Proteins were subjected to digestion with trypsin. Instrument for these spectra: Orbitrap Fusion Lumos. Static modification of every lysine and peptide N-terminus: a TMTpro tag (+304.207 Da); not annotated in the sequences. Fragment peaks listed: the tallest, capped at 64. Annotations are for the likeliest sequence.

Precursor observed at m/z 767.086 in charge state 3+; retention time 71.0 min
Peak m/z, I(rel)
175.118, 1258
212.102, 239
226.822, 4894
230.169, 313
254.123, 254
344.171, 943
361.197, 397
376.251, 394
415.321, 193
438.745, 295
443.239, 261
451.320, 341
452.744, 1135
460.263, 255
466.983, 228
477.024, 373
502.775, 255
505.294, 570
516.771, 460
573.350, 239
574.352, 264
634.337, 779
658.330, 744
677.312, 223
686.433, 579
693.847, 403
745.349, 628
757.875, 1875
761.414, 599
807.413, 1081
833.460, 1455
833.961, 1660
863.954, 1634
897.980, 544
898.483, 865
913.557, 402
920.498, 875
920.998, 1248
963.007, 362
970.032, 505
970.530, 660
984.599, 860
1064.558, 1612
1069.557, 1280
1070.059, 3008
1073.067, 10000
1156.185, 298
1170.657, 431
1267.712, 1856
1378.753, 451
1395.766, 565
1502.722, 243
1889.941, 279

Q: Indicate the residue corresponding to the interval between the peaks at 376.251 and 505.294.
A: That is a gap of 129.043, so it matches glutamate (E) (residue mass 129.043).

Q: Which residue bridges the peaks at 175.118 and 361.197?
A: The gap is 186.079, which matches tryptophan (W), residue mass 186.079.

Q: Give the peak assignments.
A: 175.118 -> y1; 344.171 -> y2-NH3; 361.197 -> y2; 376.251 -> b1; 443.239 -> y3-NH3; 452.744 -> b5++; 460.263 -> y3; 505.294 -> b2; 516.771 -> b6++; 573.350 -> y4; 634.337 -> b3; 658.330 -> b9++; 686.433 -> y5; 693.847 -> b10++; 757.875 -> b11++; 761.414 -> parent-NH3+++; 807.413 -> b12++; 833.460 -> y14++; 833.961 -> y14++ iso1; 863.954 -> b13++; 897.980 -> y15++; 898.483 -> y15++ iso1; 913.557 -> y7; 920.498 -> b14++; 920.998 -> b14++ iso1; 970.032 -> b15++; 970.530 -> b15++ iso1; 984.599 -> y8; 1170.657 -> y10; 1267.712 -> y11; 1378.753 -> y12-NH3; 1395.766 -> y12

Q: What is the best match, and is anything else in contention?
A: AEENRQPGEAQVLLVWR (confident)

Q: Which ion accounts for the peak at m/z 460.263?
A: The peak at m/z 460.263 comes from y3, that is, the last 3 residues (VWR), charge 1+.

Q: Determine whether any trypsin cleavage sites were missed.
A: 1 skipped, after R5.